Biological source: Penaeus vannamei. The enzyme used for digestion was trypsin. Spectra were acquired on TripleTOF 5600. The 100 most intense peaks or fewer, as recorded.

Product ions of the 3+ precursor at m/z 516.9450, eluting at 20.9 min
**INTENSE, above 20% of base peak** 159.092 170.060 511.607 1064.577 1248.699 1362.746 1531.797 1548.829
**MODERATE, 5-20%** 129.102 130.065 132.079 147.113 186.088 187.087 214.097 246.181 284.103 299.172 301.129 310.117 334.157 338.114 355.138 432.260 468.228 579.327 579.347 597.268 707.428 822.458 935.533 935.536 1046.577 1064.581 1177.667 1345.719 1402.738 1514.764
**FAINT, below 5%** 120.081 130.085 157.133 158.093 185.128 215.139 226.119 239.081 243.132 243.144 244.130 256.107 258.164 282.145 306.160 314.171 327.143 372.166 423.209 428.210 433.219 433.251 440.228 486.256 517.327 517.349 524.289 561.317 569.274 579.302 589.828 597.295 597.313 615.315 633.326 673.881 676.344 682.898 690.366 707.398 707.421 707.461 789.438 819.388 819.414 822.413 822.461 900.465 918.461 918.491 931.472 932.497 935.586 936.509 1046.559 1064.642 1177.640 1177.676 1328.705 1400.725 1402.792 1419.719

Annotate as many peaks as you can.
y(1) (147.113), y(2) (246.181), y(3) (432.260), y(4) (579.327), y(5) (707.421), y(6) (822.458), y(7) (935.536), y(8) (1064.577), y(9) (1177.667), y(10) (1248.699), y(11) (1362.746), b(2) (301.129), b(3) (372.166), y(1)-18 (129.102), y(1)-17 (130.085), y(4)-18 (561.317), y(8)-18 (1046.559), y(11)-17 (1345.719), b(2)-17 (284.103), b(3)-17 (355.138), b(4)-17 (468.228), b(5)-17 (597.268), p (1548.829), internal AI-28 (157.133), internal NA-28 (158.093), internal AI (185.128), internal NA (186.088), internal IE-28 (215.139), internal IE (243.132), internal DK (244.130), internal NAI (299.172), internal FW-28 (306.160), internal AIE (314.171), internal FW (334.157), internal ELDK (486.256), imm(F) (120.081), imm(W) (159.092)

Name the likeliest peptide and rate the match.
WNAIELDKFWVK, 0.99

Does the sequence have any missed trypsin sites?
missed=1; after K8.

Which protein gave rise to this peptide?
Hemocyanin subunit L2 (C7M84_018733, A0A423SGU8), residues 1182 to 1193; it is shared, with other genes numbering 13.

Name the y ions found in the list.
y1, y2, y3, y4, y5, y6, y7, y8, y9, y10 and y11.

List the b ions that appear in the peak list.
b2 and b3.